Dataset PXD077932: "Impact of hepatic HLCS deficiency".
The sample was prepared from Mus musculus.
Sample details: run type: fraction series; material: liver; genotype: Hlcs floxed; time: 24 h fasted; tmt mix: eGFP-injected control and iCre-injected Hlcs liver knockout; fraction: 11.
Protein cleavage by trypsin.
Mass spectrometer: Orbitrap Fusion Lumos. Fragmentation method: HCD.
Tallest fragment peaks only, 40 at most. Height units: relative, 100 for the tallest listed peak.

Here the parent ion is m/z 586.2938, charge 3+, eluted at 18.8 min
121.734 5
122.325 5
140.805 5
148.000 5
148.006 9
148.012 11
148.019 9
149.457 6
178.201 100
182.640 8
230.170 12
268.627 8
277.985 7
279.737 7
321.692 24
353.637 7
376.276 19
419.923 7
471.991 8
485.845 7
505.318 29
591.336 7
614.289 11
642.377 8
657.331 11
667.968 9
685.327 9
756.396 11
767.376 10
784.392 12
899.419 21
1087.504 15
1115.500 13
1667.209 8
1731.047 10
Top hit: DREVNAVDSEHEK[TMT6plex] [99%]
Mods: a TMT 6/10/11-plex tag on K13
Elemental formula: C69[13C]4H118N21[15N]O28
Theoretical neutral mass: 1755.8590 Da
Error: +0.3 ppm
From protein: Insulin-degrading enzyme (Ide, Q9JHR7)
Organism: Mus musculus
Observed mass: 1755.860 Da
Explained peaks: y2 at 505.318 | y3++ at 321.692 | b8 at 899.419 | y1 at 376.276 | a10 at 1087.504 | b10 at 1115.500 | cleaved tag at 230.170 | b7 at 784.392 | a7 at 756.396 | a6 at 657.331 | b5 at 614.289 | b6 at 685.327 | y3 at 642.377